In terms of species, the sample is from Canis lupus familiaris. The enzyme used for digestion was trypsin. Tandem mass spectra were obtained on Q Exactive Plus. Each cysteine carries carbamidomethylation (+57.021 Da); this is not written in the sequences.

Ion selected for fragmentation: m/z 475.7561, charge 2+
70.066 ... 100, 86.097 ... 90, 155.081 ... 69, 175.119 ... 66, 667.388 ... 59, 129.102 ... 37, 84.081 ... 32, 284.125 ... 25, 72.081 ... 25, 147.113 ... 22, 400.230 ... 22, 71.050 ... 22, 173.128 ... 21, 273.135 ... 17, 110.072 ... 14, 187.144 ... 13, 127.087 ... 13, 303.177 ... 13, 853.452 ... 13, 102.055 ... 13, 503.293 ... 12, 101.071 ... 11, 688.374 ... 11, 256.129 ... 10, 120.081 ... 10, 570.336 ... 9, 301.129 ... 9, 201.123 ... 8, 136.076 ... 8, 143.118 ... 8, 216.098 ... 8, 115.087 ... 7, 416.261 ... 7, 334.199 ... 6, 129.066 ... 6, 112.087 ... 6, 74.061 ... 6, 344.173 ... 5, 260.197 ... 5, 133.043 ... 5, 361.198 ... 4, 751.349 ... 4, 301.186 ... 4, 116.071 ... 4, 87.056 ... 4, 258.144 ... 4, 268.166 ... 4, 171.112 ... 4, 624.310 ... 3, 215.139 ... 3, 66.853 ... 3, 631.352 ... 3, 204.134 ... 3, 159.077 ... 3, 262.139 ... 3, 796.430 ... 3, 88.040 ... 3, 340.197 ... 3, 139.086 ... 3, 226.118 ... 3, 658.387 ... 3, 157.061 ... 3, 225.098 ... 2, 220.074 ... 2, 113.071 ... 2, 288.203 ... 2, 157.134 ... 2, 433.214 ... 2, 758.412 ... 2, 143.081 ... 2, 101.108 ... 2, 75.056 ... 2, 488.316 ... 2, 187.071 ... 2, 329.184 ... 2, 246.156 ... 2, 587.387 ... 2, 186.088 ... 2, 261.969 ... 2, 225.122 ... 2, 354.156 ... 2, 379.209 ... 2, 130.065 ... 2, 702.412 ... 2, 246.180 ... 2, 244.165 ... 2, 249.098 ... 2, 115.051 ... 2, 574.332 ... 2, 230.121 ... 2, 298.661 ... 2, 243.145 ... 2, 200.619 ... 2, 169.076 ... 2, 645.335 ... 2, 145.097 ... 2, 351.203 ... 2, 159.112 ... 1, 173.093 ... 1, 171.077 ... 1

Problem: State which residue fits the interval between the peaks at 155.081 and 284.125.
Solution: A residue mass of 129.043, that of glutamate (E), matches the observed gap of 129.044.

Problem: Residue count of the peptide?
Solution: Length: 10 residues.

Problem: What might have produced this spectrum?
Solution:
  PGEPGLPGAR (0.99)

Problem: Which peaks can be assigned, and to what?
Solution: 70.066 = imm. P, 86.097 = imm. L/I, 101.071 = internal GA-CO, 102.055 = imm. E, 112.087 = imm. R-NH3, 127.087 = a2, 129.066 = internal GA, 143.118 = internal GL-CO, 155.081 = b2, 159.077 = internal GE-CO, 171.112 = internal GL, 175.119 = y1, 187.071 = internal GE, 226.118 = internal PGA, 246.156 = y2, 256.129 = a3, 268.166 = internal PGL, 284.125 = b3, 303.177 = y3, 334.199 = y7 2+, 400.230 = y4, 570.336 = y6, 667.388 = y7, 796.430 = y8, 853.452 = y9

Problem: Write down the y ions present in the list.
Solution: y1, y2, y3, y4, y6, y7, y8 and y9.

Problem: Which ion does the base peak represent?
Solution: m/z 70.066 = imm. P; the immonium ion of proline.

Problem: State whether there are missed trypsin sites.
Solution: None were missed.